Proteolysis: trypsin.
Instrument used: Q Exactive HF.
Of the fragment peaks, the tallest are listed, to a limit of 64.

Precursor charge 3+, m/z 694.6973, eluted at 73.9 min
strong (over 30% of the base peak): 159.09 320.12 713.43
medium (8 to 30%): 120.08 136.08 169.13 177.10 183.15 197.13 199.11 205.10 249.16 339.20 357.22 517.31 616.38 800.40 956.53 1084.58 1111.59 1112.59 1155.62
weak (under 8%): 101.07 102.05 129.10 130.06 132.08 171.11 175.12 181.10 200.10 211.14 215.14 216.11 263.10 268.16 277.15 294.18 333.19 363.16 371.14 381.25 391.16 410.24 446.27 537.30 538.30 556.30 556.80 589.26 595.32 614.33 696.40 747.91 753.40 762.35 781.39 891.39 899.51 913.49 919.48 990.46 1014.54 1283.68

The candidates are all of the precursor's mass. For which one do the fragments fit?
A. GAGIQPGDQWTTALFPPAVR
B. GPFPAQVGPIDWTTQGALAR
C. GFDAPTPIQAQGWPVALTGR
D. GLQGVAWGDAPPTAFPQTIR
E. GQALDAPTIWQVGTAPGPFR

C fits best.

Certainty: 99%
Labelled peaks: y1+ = 175.12, y3+ = 333.19, y4+ = 446.27, y5+ = 517.31, y6+ = 616.38, y7+ = 713.43, y7++ = 357.22, y8+ = 899.51, y9+ = 956.53, y10+ = 1084.58, y11+ = 1155.62, y12+ = 1283.68, b2+ = 205.10, b3+ = 320.12, b4+ = 391.16, b6+ = 589.26, y7-NH3+ = 696.40, b8-H2O+ = 781.39, a2+ = 177.10, a4+ = 363.16, internal-PV-CO = 169.13, internal-VA = 171.11, internal-PT-H2O = 181.10, internal-PI-CO = 183.15, internal-PV = 197.13, internal-PT = 199.11, internal-QA = 200.10, internal-PI = 211.14, internal-LT = 215.14, internal-FD = 263.10, internal-PVA = 268.16, internal-PIQ = 339.20, internal-PVAL = 381.25, internal-PIQA = 410.24, internal-PTPIQ = 537.30, internal-PIQAQ = 538.30, internal-PIQAQG = 595.32, imm(Q) = 101.07, imm(F) = 120.08, imm(W) = 159.09